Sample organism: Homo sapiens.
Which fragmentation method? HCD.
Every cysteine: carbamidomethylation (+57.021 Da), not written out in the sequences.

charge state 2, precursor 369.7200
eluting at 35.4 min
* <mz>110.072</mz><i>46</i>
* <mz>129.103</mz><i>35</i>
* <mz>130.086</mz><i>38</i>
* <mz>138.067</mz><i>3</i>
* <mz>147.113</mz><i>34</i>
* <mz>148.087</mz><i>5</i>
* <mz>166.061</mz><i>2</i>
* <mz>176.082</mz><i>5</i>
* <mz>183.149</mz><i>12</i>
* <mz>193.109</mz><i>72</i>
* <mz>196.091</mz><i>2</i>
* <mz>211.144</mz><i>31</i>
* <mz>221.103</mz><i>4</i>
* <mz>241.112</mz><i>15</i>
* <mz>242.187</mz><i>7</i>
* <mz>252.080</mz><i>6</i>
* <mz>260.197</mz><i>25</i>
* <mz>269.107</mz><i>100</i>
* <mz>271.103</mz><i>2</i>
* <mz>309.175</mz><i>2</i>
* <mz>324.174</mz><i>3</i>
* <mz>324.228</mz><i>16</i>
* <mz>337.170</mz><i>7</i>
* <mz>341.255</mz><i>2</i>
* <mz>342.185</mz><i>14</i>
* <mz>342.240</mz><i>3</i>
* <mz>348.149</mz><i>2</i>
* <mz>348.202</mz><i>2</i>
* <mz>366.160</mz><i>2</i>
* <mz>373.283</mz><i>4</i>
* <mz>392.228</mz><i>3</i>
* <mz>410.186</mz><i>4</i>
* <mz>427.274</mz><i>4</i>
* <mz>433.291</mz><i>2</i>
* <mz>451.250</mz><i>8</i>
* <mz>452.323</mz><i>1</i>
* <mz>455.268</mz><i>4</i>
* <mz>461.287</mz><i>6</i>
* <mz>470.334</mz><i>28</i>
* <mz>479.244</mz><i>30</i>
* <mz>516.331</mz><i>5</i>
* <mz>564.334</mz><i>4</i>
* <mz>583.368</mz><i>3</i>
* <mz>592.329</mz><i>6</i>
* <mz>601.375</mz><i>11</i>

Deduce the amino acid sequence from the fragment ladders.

Precursor m/z 369.7200 at 2+ works out to 737.425 Da neutral mass.

y series, C-terminal end first, starting from the mass of water plus a proton (19.018):
y1 147.113: +128.095 = K
y2 260.197: +113.084 = L/I
y3 373.283: +113.086 = L/I
y4 470.334: +97.051 = P
y5 601.375: +131.041 = M
Going from the last y ion to the whole peptide (MH+): 137.06 = H

The b ions, taken from the N-terminus, build up from a proton (1.007):
b2 269.107: +268.100 = a gap, perhaps H + M
b3 366.160: +97.053 = P
b4 479.244: +113.084 = L/I
b5 592.329: +113.085 = L/I
Spacing between the final b ion and MH+ minus water: 128.09 = K

matched_peptide = HMPLLK; calculated_mass = 737.426 Da. The mass differences alone cannot distinguish L from I.

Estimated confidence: 0.99
Ions assigned: b2 = 269.107, H immonium = 110.072, y1-NH3 = 130.086, y1-H2O = 129.103, y1 = 147.113, internal PL = 211.144, b4 = 479.244, y4 = 470.334, y2 = 260.197, internal PLL = 324.228, a2 = 241.112, internal MPL = 342.185, internal PL-CO = 183.149, y5 = 601.375, a4 = 451.250, y2-H2O = 242.187, b5 = 592.329, internal MPLL = 455.268, a5 = 564.334, y3 = 373.283, b3-H2O = 348.149, b3 = 366.160, y4-H2O = 452.323